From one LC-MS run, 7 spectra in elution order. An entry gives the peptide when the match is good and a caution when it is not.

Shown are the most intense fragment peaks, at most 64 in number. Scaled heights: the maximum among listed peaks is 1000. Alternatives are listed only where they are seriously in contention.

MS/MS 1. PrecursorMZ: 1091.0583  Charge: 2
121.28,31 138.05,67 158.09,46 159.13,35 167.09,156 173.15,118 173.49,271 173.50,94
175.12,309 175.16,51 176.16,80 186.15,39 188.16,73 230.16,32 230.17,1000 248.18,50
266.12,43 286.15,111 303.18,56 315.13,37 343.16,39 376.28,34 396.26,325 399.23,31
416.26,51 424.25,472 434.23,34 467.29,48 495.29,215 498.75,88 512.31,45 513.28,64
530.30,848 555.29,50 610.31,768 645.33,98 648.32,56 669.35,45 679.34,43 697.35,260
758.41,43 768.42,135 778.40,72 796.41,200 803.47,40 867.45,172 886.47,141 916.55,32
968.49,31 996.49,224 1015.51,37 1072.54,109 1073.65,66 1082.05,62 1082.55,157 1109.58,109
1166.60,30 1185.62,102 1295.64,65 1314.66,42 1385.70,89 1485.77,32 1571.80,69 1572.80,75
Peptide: [TMT6plex]-H[Carbamidomethyl]ADSVAELGEQIDNLQR
Probability correct: 0.90
Matched intensity: 82% | Residues whose order the peaks leave open: none
Explained peaks: y1-NH3 at 158.09, y1 at 175.12, cleaved tag at 230.17, y2-NH3 at 286.15, y2 at 303.18, internal-GEQ at 315.13, internal-IDN at 343.16, a1 at 396.26, y3-NH3 at 399.23, y3 at 416.26, b1 at 424.25, a2 at 467.29, b2 at 495.29, y4-NH3 at 513.28, y4 at 530.30, b8(2+) at 555.29, b3 at 610.31, y5 at 645.33, b10(2+) at 648.32, a4 at 669.35, b4-H2O at 679.34, b4 at 697.35, y6 at 758.41, a5 at 768.42, b5-H2O at 778.40, b5 at 796.41, b6 at 867.45, y7 at 886.47, b7 at 996.49, y8 at 1015.51, y9 at 1072.54, prec-H2O(2+) at 1082.05, prec-NH3(2+) at 1082.55, b8 at 1109.58, b9 at 1166.60, y10 at 1185.62, b10 at 1295.64, y11 at 1314.66, y12 at 1385.70, y14 at 1571.80, y14+i at 1572.80

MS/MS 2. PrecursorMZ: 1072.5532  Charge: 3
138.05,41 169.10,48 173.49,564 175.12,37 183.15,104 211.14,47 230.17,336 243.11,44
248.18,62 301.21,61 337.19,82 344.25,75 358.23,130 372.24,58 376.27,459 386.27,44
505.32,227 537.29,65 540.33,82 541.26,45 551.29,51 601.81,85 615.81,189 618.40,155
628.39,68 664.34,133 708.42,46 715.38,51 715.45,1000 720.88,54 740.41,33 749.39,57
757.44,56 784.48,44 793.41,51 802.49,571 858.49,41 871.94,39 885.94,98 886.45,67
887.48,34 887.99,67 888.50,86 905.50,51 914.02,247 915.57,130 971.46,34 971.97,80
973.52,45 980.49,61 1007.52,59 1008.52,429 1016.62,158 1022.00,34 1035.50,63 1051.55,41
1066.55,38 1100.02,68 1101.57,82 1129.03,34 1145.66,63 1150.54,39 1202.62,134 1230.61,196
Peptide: [TMT6plex]-RLEEESQEPLGSGEGNQETLSPLEK[TMT6plex] with an M+1 precursor
Probability correct: 0.99
Matched intensity: 65% | Organism: Sus scrofa | Residues whose order the peaks leave open: L2-E3, E5-S6, S12-E14, G15-N16
Explained peaks: internal-PL-CO at 183.15, internal-PL at 211.14, cleaved tag at 230.17, internal-NQ at 243.11, y4(2+) at 358.23, y1 at 376.27, b1 at 386.27, y2 at 505.32, internal-PLGSGE at 541.26, b7(2+) at 551.29, b8(2+) at 615.81, y3 at 618.40, b3 at 628.39, b9(2+) at 664.34, y4 at 715.45, b10(2+) at 720.88, b4-NH3 at 740.41, b11(2+) at 749.39, b4 at 757.44, y5-H2O at 784.48, y5 at 802.49, b14(2+) at 885.94, y6 at 915.57, b16(2+) at 971.46, b16(2+)+i at 971.97, b6 at 973.52, y7 at 1016.62, b17(2+) at 1035.50, prec-NH3(3+) at 1066.55, b18(2+) at 1100.02, b7 at 1101.57, y8 at 1145.66, b19(2+) at 1150.54, a8 at 1202.62, b8 at 1230.61

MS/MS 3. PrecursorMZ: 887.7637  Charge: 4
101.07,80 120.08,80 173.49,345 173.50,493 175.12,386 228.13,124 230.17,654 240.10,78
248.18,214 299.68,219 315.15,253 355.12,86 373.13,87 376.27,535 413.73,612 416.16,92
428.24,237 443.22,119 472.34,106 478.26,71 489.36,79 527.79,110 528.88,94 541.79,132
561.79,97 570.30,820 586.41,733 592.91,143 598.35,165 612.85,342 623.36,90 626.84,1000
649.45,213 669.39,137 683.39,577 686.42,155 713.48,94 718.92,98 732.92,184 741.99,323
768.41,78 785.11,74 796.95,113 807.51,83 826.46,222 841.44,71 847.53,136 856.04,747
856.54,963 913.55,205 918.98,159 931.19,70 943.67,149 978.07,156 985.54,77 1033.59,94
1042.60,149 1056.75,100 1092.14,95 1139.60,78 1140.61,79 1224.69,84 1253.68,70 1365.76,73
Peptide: [TMT6plex]-RPDIDQQGLLVQEDPMGQLQLK[TMT6plex]PLK[TMT6plex] with an M+1 precursor
Probability correct: 0.99
Matched intensity: 72% | Residues whose order the peaks leave open: R1-D3, I4-D5
Explained peaks: imm. Q at 101.07, internal-VQ at 228.13, cleaved tag at 230.17, b3(2+) at 299.68, internal-QED-H2O at 355.12, internal-QED at 373.13, y1 at 376.27, b5(2+) at 413.73, y4(2+) at 472.34, y2 at 489.36, y5(2+) at 528.88, b7(2+) at 541.79, b8-NH3(2+) at 561.79, b8(2+) at 570.30, y3 at 586.41, y6(2+) at 592.91, b3 at 598.35, b9(2+) at 626.84, y7(2+) at 649.45, b10(2+) at 683.39, y8(2+) at 713.48, b11(2+) at 732.92, y9(2+) at 741.99, b12(2+) at 796.95, y10(2+) at 807.51, b5 at 826.46, y11-NH3(2+) at 847.53, y11(2+) at 856.04, y11(2+)+i at 856.54, y12(2+) at 913.55, b14(2+) at 918.98, y4 at 943.67, y13(2+) at 978.07, y14-NH3(2+) at 1033.59, y5 at 1056.75, b8 at 1139.60, b8+i at 1140.61, b10 at 1365.76

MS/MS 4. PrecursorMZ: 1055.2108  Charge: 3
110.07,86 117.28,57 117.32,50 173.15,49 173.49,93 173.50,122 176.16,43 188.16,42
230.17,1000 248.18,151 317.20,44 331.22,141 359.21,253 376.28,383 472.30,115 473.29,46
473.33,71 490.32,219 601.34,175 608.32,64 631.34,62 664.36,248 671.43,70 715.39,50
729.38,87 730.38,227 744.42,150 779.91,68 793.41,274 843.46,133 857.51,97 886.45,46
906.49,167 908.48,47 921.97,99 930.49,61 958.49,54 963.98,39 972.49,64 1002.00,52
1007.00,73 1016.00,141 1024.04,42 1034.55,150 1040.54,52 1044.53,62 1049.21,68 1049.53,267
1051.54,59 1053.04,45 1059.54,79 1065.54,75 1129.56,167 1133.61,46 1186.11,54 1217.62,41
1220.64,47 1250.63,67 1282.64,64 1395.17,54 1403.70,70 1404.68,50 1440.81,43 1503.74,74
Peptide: [TMT6plex]-ELEEISERLEEAGGASSVQIE[Carbamidomethyl]MNK[TMT6plex]
Probability correct: 0.40
Could also be: [TMT6plex]-ELEEISERLEEAGGASSVQIEM[Carbamidomethyl]NK[TMT6plex], probability 0.25
Localization is not certain.
Explained peaks, taking the likeliest candidate: cleaved tag at 230.17, a1 at 331.22, b1 at 359.21, y1 at 376.28, b2 at 472.30, y2-NH3 at 473.29, y2 at 490.32, b3 at 601.34, b8(2+) at 608.32, b10(2+) at 729.38, b4 at 730.38, b5 at 843.46, b14(2+) at 886.45, b15(2+) at 921.97, b6 at 930.49, y17-NH3(2+) at 1044.53, prec-H2O(3+) at 1049.21, prec-NH3(3+) at 1049.53, y17(2+) at 1053.04, b7 at 1059.54, y20(2+) at 1217.62

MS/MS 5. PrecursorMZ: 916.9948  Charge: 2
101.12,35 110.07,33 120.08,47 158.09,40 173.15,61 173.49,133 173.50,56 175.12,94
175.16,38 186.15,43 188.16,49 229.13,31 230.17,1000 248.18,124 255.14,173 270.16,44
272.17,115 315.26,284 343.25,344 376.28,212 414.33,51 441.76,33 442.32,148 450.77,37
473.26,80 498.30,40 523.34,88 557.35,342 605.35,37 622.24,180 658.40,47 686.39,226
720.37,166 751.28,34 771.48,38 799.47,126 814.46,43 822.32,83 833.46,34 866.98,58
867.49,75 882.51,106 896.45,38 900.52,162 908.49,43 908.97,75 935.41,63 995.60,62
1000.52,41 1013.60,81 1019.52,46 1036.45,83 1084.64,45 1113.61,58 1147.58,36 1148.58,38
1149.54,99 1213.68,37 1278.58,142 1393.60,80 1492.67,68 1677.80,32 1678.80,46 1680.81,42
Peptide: [TMT6plex]-FK[Succinyl]DLGEQYFK[TMT6plex]
Probability correct: 0.40
Explained peaks: imm. F at 120.08, cleaved tag at 230.17, y1 at 376.28, y2 at 523.34, b2 at 605.35, b3 at 720.37, y4 at 814.46, b4 at 833.46, y6 at 1000.52, b6 at 1019.52, y7 at 1113.61, b7 at 1147.58, b7+i at 1148.58

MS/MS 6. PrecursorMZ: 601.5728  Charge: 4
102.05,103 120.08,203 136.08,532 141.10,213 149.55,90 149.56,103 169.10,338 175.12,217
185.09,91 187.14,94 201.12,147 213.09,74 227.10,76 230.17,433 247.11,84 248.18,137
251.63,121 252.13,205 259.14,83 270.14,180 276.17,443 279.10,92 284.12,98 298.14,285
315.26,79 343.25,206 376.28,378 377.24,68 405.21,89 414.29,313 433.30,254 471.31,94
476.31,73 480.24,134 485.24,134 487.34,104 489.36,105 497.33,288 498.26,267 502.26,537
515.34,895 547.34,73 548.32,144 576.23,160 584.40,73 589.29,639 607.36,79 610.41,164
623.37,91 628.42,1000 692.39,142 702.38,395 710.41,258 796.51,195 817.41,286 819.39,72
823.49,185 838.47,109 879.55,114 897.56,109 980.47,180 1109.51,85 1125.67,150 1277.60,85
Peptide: [TMT6plex]-LATLPATLDPAEYDISPETR with an M+1 precursor
Probability correct: 0.99
Matched intensity: 77% | Organism: Sus scrofa | Residues whose order the peaks leave open: P5-A6, L8-D9, P10-A11
Explained peaks: imm. E at 102.05, imm. Y at 136.08, internal-PA-CO at 141.10, internal-PA at 169.10, y1 at 175.12, internal-SP at 185.09, internal-IS at 201.12, internal-DP at 213.09, internal-PE at 227.10, cleaved tag at 230.17, y4(2+) at 251.63, internal-PAT-H2O at 252.13, y2-NH3 at 259.14, internal-PAT at 270.14, y2 at 276.17, internal-YD at 279.10, internal-DPA at 284.12, internal-PAE at 298.14, a1 at 315.26, b1 at 343.25, y3 at 405.21, b2 at 414.29, y4-NH3 at 485.24, a3 at 487.34, b3-H2O at 497.33, internal-PATLD at 498.26, y4 at 502.26, b3 at 515.34, internal-PAEYD at 576.23, y5 at 589.29, b4-H2O at 610.41, b4 at 628.42, y6 at 702.38, b6 at 796.51, y7 at 817.41, b7-H2O at 879.55, b7 at 897.56, y8 at 980.47, y9 at 1109.51, b9 at 1125.67, y11 at 1277.60

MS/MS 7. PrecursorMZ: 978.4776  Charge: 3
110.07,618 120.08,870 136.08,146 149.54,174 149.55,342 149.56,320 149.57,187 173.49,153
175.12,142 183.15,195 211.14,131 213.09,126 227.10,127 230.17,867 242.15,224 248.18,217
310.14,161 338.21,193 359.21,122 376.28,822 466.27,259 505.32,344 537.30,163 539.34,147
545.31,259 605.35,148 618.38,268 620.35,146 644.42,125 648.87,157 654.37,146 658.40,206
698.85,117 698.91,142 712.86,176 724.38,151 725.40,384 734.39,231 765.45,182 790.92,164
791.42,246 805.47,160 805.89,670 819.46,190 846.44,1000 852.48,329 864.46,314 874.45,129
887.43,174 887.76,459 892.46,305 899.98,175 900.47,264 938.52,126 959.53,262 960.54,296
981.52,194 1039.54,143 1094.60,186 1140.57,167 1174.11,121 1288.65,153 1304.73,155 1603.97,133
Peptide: [TMT6plex]-SLDIFTVGSSGDGVVTN[Deamidated]SAWEMFQR
Probability correct: 0.20
Could also be: [TMT6plex]-SLDIFTVGSSGDGVVTNSAWEMFQ[Deamidated]R, probability 0.20
Explained peaks, taking the likeliest candidate: imm. F at 120.08, y1 at 175.12, cleaved tag at 230.17, b3 at 545.31, b4 at 658.40, b5 at 805.47

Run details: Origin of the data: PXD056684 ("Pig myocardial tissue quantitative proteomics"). Sample source (organism): Sus scrofa domesticus. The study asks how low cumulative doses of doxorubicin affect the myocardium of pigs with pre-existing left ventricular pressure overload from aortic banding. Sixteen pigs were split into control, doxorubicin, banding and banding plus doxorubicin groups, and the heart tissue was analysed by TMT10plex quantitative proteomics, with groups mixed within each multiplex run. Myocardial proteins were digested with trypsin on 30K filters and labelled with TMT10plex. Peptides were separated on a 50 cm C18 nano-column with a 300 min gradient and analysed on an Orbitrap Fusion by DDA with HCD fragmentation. Experimental condition: strain: Large White; material: myocardial tissue. Enzyme used for proteolysis: trypsin. Fragmentation: HCD; instrument: Orbitrap Fusion.